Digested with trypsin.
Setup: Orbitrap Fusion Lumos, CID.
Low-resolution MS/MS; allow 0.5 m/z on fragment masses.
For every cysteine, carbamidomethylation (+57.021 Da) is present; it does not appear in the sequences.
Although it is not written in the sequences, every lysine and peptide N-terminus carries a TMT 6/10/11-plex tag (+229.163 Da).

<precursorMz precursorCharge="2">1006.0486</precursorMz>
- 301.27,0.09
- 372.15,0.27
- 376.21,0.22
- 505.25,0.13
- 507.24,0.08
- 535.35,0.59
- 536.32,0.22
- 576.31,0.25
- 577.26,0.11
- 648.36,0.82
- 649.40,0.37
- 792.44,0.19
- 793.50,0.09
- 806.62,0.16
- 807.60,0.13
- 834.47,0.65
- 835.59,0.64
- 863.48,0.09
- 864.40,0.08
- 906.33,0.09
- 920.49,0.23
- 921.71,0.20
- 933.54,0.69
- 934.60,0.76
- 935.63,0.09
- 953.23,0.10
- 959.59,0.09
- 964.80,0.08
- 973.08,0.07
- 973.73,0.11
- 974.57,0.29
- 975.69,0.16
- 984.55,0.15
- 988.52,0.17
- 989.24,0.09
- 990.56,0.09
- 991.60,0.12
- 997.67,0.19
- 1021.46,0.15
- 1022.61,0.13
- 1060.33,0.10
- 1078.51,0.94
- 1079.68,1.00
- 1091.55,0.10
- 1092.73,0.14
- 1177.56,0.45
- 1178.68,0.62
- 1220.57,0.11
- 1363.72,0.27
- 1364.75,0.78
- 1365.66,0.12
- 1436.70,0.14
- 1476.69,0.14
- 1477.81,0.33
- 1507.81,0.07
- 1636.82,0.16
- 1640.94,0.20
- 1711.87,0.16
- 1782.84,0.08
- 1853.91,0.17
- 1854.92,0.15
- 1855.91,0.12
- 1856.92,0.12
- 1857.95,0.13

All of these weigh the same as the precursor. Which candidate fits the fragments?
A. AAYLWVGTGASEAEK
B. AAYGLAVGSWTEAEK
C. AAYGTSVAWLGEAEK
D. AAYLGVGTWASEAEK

A fits best. Matched b and y ion counts: 19 for A, 9 for B, 7 for C and 11 for D.

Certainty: 99%
Fragment ions: 1078.51 is y9; 648.36 is b4; 933.54 is b6; 834.47 is b5; 535.35 is b3; 1177.56 is y10; 649.40 is b4 isotope; 1363.72 is y11; 372.15 is b2; 576.31 is y3; 920.49 is y7; 536.32 is b3 isotope; 376.21 is y1; 792.44 is y5; 1021.46 is y8; 1476.69 is y12; 505.25 is y2; 577.26 is y3 isotope; 1091.55 is b8; 990.56 is b7; 863.48 is y6; 793.50 is y5 isotope; 301.27 is b1; 507.24 is a3